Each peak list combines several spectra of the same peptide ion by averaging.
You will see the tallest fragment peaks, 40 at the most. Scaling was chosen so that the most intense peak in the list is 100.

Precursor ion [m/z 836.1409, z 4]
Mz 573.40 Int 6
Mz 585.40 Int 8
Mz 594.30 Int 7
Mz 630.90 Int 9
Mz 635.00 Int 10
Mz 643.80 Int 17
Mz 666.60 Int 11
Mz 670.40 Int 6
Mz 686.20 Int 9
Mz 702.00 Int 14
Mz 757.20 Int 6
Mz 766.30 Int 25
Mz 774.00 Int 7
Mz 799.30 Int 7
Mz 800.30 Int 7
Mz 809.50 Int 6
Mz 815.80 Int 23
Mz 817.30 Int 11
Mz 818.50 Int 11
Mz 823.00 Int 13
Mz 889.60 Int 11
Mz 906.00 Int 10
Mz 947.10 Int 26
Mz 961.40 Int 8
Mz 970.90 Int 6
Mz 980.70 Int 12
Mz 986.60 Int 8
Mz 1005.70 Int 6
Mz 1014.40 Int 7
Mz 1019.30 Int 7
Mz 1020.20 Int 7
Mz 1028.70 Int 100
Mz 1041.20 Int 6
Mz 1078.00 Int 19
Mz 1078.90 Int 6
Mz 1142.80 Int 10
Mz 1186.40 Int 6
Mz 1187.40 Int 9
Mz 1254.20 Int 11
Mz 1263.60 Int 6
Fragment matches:
mz,ion
573.40,y10++
630.90,y11++
666.60,y12++
702.00,y13++
766.30,y14++
815.80,y15++
889.60,y16++
947.10,y17++
1028.70,y18++
686.20,y18+++
1078.00,y19++
1142.80,y20++
986.60,y28+++
670.40,b8+
817.30,b9+
1187.40,b13+
906.00,b18++
1254.20,y23-H2O++
799.30,b9-H2O+
774.00,b16-H2O++
Proposed sequence: LGLTGGGNM[Oxidation]PGSEVYDFVEAADGFGEVFPQHK
Reliability: secure, 99%
Mods: oxidation on M9
Elemental formula: C149H217N37O49S
Theoretical neutral mass: 3340.5347 Da
Bonds covered: 14 of 31
Residues whose order the peaks leave open: L1-T4, G5-N8, P10-S12, G23-K32

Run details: Sample species: Schizosaccharomyces pombe. Fragmentation | CID. Fragment m/z values are accurate only to about 0.5.